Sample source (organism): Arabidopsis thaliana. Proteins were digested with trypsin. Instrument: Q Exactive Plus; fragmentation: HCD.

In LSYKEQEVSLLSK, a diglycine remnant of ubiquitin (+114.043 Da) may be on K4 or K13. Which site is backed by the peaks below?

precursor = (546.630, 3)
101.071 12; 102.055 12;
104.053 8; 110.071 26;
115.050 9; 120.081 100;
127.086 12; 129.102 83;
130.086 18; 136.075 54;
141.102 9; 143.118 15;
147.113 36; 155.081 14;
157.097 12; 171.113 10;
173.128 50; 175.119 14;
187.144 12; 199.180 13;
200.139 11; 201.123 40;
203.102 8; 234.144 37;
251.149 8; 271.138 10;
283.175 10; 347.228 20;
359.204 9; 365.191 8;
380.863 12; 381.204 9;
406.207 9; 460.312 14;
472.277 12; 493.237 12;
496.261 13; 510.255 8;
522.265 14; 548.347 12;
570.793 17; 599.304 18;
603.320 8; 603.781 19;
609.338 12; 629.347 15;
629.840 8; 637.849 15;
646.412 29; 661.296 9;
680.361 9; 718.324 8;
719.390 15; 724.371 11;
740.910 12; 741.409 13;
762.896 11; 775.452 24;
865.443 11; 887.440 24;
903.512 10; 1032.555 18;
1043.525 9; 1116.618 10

The signal assigned to y(1) at 147.113, y(2) at 234.144 and y(6) at 646.412 is compatible with K4 and not with K13. The site is K4, that is, LSYK(gg)EQEVSLLSK.

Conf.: secure, 99%
Fragment ions:
| m/z | ion |
|---|---|
| 147.113 | y(1) |
| 234.144 | y(2) |
| 347.228 | y(3) |
| 460.312 | y(4) |
| 646.412 | y(6) |
| 775.452 | y(7) |
| 903.512 | y(8) |
| 1032.555 | y(9) |
| 637.849 | y(10)^2+ |
| 762.896 | y(12)^2+ |
| 201.123 | b(2) |
| 129.102 | y(1)-18 |
| 130.086 | y(1)-17 |
| 173.128 | a(2) |
| 493.237 | int(SYK(gg)) |
| 101.071 | Imm-Q |
| 102.055 | Imm-E |
| 136.075 | Imm-Y |